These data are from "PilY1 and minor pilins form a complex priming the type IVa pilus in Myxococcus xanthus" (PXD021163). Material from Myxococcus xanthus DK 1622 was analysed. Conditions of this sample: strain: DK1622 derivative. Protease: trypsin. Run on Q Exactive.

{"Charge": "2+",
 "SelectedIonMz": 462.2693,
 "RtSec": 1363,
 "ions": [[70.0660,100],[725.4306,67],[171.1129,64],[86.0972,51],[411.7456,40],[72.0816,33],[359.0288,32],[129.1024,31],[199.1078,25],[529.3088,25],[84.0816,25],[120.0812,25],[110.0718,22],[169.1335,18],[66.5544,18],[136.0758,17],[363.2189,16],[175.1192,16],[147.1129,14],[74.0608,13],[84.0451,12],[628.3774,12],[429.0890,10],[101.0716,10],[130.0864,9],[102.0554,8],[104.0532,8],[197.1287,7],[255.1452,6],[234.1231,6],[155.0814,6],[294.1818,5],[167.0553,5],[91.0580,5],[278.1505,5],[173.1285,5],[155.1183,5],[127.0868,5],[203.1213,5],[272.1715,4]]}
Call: TPPVGTVPR
ID confidence: secure, 99%
Lower-ranked matches: none close
Modifications: none
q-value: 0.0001
Source protein: Cytochrome c family protein (MXAN_6082, Q1CZF6)
Location: 49-57
Species: Myxococcus xanthus
Measured neutral mass: 922.524 Da
Stretches of unproven order: G5-V7
Peak identities:
mz,ion
175.12,y1+
272.17,y2+
529.31,y5+
628.38,y6+
725.43,y7+
363.22,y7++
411.75,y8++
199.11,b2+
255.15,y2-NH3+
278.15,b3-H2O+
74.06,a1+
171.11,a2+
169.13,PV-CO internal
197.13,PV internal
294.18,PPV internal
70.07,immonium P
72.08,immonium V